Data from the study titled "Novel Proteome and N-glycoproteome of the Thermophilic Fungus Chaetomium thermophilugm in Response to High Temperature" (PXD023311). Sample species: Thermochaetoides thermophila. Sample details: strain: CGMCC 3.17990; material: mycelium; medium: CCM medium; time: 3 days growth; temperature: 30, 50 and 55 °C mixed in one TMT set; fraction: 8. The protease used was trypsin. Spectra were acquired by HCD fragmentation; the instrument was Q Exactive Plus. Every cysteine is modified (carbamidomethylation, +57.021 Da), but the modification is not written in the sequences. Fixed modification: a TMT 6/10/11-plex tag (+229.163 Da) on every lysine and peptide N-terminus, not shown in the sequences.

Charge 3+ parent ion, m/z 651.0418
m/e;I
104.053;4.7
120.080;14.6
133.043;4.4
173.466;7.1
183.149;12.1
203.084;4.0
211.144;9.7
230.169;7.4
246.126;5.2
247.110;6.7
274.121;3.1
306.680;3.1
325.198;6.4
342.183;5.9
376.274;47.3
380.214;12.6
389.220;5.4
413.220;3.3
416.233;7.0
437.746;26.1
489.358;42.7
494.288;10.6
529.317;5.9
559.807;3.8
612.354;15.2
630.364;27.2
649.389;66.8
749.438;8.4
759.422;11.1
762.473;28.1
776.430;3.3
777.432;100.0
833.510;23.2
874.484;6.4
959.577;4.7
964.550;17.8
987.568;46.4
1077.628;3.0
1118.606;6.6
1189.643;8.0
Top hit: ADITFPIMALCLK (very strong)
PTMs: only the fixed ones
Elemental formula: C84[13C]8H153N17[15N]2O22S2
Precursor mass error: -2.7 ppm
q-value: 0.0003
Protein match: L-arabinitol 4-dehydrogenase (CTHT_0073860, G0SHY8)
Location: 279-291
Organism: Chaetomium thermophilum
Residues the ladder does not order: A1-D2
Assignments: 104.053 immonium M; 120.080 immonium F; 133.043 immonium C(cam); 183.149 internal-PI-CO; 203.084 internal-MA; 211.144 internal-PI; 230.169 cleaved tag; 246.126 internal-LC-CO; 274.121 internal-LC; 325.198 y3 2+; 342.183 internal-PIM; 376.274 y1; 413.220 internal-PIMA; 416.233 b2; 489.358 y2; 529.317 b3; 612.354 b4-H2O; 630.364 b4; 649.389 y3; 749.438 a5; 759.422 b5-H2O; 762.473 y4; 777.432 b5; 833.510 y5; 874.484 b6; 959.577 a7; 964.550 y6; 987.568 b7; 1077.628 y7; 1118.606 b8; 1189.643 b9